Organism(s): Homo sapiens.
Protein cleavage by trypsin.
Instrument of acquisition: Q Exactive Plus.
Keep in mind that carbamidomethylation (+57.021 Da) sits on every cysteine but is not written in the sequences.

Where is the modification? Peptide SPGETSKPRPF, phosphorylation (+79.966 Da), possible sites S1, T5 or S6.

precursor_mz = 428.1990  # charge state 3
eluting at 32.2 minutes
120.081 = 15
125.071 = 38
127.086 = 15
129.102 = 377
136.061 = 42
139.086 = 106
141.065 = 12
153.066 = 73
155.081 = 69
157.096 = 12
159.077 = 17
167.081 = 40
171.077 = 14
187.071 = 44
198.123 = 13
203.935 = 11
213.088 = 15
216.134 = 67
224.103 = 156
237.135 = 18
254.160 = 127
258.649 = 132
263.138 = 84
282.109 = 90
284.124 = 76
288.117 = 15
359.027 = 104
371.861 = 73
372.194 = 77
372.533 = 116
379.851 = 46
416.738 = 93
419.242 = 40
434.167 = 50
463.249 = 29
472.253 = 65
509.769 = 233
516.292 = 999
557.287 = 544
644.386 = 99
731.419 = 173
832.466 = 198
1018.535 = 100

Judged by y9++ at 509.769, y7+ at 832.466 and y9+ at 1018.535, the fit is to S1 and not to T5. For y9++ at 509.769, y6+ at 731.419 and y7+ at 832.466, S1 gives a match and placement on S6 gives none. The site is S1: S(ph)PGETSKPRPF.

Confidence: 99%
Peak annotations: 120.081: imm. F, 127.086: internal PG-CO, 155.081: internal PG, 159.077: internal GE-CO, 167.081: b2-H3PO4+, 187.071: internal GE, 198.123: internal SK-H2O, 216.134: internal SK, 224.103: b3-H3PO4+, 254.160: internal PR, 258.649: y4++, 263.138: y2+, 284.124: internal PGE, 288.117: internal GET, 372.533: y10+++, 416.738: y7++, 419.242: y3+, 472.253: y8-H2O++, 509.769: y9++, 516.292: y4+, 644.386: y5+, 731.419: y6+, 832.466: y7+, 1018.535: y9+